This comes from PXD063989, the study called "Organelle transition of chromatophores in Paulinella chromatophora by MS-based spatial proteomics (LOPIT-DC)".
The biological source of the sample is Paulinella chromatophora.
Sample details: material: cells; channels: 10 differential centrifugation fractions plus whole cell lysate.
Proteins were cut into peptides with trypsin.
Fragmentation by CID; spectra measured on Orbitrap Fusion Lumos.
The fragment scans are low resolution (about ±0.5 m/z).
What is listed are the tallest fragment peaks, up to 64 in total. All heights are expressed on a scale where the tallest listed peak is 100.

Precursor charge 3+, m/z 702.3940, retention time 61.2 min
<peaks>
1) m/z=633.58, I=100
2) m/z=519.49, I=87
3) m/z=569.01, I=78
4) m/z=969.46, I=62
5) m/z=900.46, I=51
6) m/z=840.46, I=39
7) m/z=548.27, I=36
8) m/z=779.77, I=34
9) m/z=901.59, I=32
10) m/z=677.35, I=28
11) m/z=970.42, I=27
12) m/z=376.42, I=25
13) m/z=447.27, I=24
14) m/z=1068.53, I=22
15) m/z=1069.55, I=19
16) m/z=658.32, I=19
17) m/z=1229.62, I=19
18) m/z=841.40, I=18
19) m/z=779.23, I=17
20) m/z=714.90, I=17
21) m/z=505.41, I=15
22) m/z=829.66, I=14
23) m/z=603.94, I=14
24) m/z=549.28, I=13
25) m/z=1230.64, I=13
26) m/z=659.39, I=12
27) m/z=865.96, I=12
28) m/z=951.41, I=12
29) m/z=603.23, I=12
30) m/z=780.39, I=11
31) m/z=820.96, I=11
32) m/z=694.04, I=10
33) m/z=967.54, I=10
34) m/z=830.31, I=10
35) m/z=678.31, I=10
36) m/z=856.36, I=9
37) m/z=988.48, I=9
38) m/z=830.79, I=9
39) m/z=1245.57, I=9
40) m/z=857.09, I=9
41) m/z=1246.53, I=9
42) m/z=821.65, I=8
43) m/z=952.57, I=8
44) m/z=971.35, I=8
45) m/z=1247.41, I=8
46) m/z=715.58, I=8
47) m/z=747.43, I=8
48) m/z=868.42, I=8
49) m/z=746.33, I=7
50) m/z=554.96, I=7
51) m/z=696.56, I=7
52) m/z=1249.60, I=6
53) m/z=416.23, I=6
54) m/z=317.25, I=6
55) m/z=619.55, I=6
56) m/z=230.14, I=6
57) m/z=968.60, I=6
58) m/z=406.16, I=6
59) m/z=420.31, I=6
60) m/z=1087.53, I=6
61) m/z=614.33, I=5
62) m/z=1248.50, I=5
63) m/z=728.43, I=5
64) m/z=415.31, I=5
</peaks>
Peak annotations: 633.58 is b10^2 | 519.49 is b8^2 | 569.01 is b9^2 | 969.46 is y6 | 900.46 is b7 | 840.46 is y5 | 548.27 is y3 | 779.77 is b12^2 | 901.59 is b7 M+1 | 677.35 is y4 | 970.42 is y6 M+1 | 447.27 is y2 | 1068.53 is y7 | 841.40 is y5 M+1 | 714.90 is b11^2 | 549.28 is y3 M+1 | 951.41 is y6-H2O | 603.23 is y8^2 | 820.96 is b13-H2O^2 | 830.31 is b13^2 | 678.31 is y4 M+1 | 856.36 is b14-H2O^2 | 952.57 is y6-H2O M+1 | 746.33 is y11^2 | 696.56 is p-H2O^3 | 614.33 is b4 | 728.43 is b5 | 415.31 is b6^2
Peptide candidates:
- (+229.16)-GITINTAHVEYETAK(+229.16), near certain, 99%
Formula: C88[13C]8H155N21[15N]2O29 | Calculated monoisotopic mass: 2104.1570 Da | Error: +1.5 ppm | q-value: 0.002 | Observed mass: 2104.160 Da | Order taken from the database: G1-I4, A14-K15